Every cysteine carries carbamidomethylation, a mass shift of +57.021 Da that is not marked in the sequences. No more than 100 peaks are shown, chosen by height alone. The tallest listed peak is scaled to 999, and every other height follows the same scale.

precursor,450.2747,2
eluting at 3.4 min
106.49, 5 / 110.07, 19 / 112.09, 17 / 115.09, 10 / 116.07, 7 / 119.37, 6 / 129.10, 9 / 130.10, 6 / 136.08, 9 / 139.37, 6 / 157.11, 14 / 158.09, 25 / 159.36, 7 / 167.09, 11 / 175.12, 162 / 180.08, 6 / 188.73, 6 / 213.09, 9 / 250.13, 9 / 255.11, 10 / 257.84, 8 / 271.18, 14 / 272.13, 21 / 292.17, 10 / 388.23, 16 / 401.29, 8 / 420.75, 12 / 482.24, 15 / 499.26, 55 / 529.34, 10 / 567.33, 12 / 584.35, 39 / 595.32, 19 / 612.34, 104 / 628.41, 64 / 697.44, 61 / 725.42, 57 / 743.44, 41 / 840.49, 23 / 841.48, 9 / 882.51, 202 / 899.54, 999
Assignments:
| m/z | ion |
|---|---|
| 899.54 | precursor |
| 175.12 | y1 |
| 612.34 | b5 |
| 628.41 | y5 |
| 697.44 | a6 |
| 725.42 | b6 |
| 499.26 | b4 |
| 743.44 | y6 |
| 584.35 | a5 |
| 158.09 | y1-NH3 |
| 272.13 | b2 |
| 595.32 | b5-NH3 |
| 112.09 | imm. R-NH3 |
| 482.24 | b4-NH3 |
| 271.18 | y2-NH3 |
| 157.11 | y1-H2O |
| 255.11 | b2-NH3 |
| 529.34 | y4 |
| 250.13 | b4 2+ |
| 401.29 | y3 |
Call: RDVQLIR - 99%
Calculated mass: 898.5348 Da
Explained intensity: 81%
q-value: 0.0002

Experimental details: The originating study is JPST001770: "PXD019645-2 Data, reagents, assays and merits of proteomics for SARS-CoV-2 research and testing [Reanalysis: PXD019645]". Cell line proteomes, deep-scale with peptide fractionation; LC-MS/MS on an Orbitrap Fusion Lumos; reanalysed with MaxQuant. Digestion was done with trypsin. Recorded on Orbitrap Fusion Lumos.